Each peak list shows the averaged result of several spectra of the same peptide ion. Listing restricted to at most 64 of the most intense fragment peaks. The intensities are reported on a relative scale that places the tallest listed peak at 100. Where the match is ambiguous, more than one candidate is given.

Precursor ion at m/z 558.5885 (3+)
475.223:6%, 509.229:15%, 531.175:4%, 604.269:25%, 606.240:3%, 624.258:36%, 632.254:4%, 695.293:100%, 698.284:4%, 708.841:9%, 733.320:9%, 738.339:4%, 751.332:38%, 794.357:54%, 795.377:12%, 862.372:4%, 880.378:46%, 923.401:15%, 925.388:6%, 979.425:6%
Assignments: y4 (509.229), y5 +D (624.258), y6 +A (695.293), y7 +V (794.357), y8 +E (923.401), b4 (475.223), b5 +E (604.269), b6 +F (751.332), b7 +E (880.378), b8 +V (979.425), y5-H2O (606.240), b6-H2O (733.320), b7-H2O (862.372)
First choice: KC(+57.02)SVEFEVADC(+57.02)TTK
Confidence: very high
Modifications: carbamidomethylation on C2 and carbamidomethylation on C11
Explained intensity: 89%
Order not fixed by the main ion series: K1-V4, C11-K14

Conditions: Source species: Zea mays. Acquired with CID fragmentation.